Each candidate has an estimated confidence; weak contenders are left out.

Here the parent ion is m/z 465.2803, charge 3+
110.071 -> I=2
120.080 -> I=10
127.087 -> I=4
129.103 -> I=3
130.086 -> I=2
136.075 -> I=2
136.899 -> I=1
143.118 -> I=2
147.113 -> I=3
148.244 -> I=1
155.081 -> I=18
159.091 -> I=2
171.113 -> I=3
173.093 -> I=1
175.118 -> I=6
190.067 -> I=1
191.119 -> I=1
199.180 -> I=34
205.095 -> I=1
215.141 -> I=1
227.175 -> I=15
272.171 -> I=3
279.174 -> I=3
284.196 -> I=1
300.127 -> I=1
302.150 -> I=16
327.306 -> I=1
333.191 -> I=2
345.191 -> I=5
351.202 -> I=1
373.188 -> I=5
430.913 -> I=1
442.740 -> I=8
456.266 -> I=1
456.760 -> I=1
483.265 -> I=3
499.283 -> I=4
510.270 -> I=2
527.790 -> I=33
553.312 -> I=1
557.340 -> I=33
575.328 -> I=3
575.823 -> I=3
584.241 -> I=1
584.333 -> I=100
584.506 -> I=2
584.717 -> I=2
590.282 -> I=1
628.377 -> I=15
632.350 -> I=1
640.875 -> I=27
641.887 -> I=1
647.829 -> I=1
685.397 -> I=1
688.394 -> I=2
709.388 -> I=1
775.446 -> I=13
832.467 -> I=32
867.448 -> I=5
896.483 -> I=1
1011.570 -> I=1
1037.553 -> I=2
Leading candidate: ILLGLGTSRPNPR - 0.99
Mods: none
Molecular formula: C61H108N20O17
Calculated mass: 1392.8201 Da
Cleavages seen: 8 of 12
Organism: Mus musculus
Observed mass: 1392.819 Da
Order not fixed by the main ion series: G6-R9, P10-N11
Fragment assignments:
ion	m/z
y1	175.118
y2	272.171
y4	483.265
y8++	442.740
y9++	499.283
y10++	527.790
y11++	584.333
y12++	640.875
b2	227.175
y8-NH3	867.448
y10-NH3	1037.553
y11-H2O++	575.328
y11-NH3++	575.823
y12-NH3++	632.350
b11-NH3++	553.312
a2	199.180
int LG-CO	143.118
int LG	171.113
int LLG	284.196

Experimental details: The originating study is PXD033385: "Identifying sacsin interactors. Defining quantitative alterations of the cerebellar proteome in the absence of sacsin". Organisms in this study: Homo sapiens and Mus musculus. The sample: strain: C57BL/6; material: cerebellum; genotype: wild type; extract: whole tissue lysate (8 M urea); method: Orbitrap Exploris 480. Proteins were proteolysed with trypsin. Ions fragmented via HCD.